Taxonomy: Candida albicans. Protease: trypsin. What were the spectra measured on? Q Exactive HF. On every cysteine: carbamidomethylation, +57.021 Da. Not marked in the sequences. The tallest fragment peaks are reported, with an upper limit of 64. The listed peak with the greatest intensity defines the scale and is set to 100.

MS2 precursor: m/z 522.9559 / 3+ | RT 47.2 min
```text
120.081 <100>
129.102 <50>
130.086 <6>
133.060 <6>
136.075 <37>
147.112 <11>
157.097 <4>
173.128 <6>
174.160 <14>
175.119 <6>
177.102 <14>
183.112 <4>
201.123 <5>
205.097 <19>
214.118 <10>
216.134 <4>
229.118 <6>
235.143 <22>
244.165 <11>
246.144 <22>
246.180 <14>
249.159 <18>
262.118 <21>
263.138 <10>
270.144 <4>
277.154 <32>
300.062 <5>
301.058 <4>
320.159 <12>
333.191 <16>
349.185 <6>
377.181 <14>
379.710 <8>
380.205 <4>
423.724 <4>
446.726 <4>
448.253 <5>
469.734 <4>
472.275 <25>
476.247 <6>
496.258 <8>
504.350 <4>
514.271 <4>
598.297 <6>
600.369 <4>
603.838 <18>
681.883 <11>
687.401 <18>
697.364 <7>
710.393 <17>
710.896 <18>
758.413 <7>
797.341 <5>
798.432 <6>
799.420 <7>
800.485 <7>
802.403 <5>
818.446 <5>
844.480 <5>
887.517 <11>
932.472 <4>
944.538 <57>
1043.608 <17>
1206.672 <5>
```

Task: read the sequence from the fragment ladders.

Taking the precursor at m/z 522.9559 with its charge of 3+, we get a neutral mass of 1565.846 Da.

The y ladder begins at 19.018 (water plus a proton) and is read from the C-terminus:
y1 147.112: +128.094 = K
y2 246.180: +99.068 = V
y4 472.275: +226.095 = maybe E + P; order not shown
y5 600.369: +128.094 = K
y6 687.401: +87.032 = S
y7 800.485: +113.084 = L/I
y8 887.517: +87.032 = S
y9 944.538: +57.021 = G
y10 1043.608: +99.070 = V
y11 1206.672: +163.064 = Y
Last y -> MH+ (whole peptide): 360.18 = unidentified residues

b series, N-terminal end first, starting from the mass of a proton (1.007):
b2 205.097: +204.090 = maybe F + G; order not shown
b3 262.118: +57.021 = G

Between the cleavages of b 262.118 and y 1206.672, by the precursor mass: 99.07 = V

These steps get as far as <gap 204.090>GVYVGSLSK<gap 226.095>VK, leaving the gaps open. Mass does not tell L from I, so L stands for either.

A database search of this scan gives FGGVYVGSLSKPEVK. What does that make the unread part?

The gap of 204.090 is FG, calculated 204.090.
The gap of 226.095 is PE, calculated 226.095.
The whole peptide comes to 1565.845 Da, against 1565.846 measured.

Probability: 0.99
Annotated peaks:
120.081: immonium F
129.102: y1-H2O
130.086: y1-NH3
136.075: immonium Y
147.112: y1
157.097: int. GV
173.128: int. SL-CO
177.102: a2
183.112: int. SL-H2O
201.123: int. SL
205.097: b2
214.118: int. GGV
216.134: int. SK
229.118: int. EV
235.143: int. VY-CO
246.180: y2
262.118: b3
263.138: int. VY
320.159: int. GVY
377.181: int. GGVY
472.275: y4
600.369: y5
603.838: y11^2+
681.883: y13^2+
687.401: y6
710.393: y14^2+
710.896: y14^2+ isotope
800.485: y7
887.517: y8
944.538: y9
1043.608: y10
1206.672: y11